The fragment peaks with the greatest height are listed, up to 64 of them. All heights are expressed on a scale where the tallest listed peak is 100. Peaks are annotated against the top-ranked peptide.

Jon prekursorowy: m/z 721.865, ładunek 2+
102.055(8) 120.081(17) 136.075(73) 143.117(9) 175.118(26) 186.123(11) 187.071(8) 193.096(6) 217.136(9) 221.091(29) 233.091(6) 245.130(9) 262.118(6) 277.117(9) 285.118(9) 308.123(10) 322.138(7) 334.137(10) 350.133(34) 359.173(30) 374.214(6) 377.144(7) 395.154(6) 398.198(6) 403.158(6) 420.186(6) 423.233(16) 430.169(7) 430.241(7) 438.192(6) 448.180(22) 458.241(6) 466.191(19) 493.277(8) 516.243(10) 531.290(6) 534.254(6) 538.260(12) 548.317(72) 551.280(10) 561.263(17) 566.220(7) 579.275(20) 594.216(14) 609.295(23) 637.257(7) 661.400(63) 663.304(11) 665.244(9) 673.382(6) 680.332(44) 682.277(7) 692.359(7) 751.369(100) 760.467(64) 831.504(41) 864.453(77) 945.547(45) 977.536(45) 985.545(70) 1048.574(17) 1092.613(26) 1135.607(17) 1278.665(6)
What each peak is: 175.118 is y(1); 423.233 is y(3); 538.260 is y(4); 609.295 is y(5); 680.332 is y(6); 751.369 is y(7); 864.453 is y(8); 977.536 is y(9); 1048.574 is y(10); 1135.607 is y(11); 308.123 is b(3); 395.154 is b(4); 466.191 is b(5); 579.275 is b(6); 692.359 is b(7); 663.304 is y(6)-NH3; 377.144 is b(4)-H2O; 448.180 is b(5)-H2O; 561.263 is b(6)-H2O; 551.280 is a(6); 187.071 is int. AD; 193.096 is int. GY-CO; 221.091 is int. GY; 322.138 is int. YSA; 120.081 is imm. F; 136.075 is imm. Y
Candidate: SGYSALIAAADTFR - secure, 99%
Modifications: none
Formula: C64H99N17O21
Monoisotopic mass: 1441.7201 Da
Explained intensity: 49%
Backbone bonds with an ion: 10 of 13
Observed mass: 1441.715 Da

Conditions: Digest: trypsin. Fragmentation was carried out by HCD, with Q Exactive as the instrument.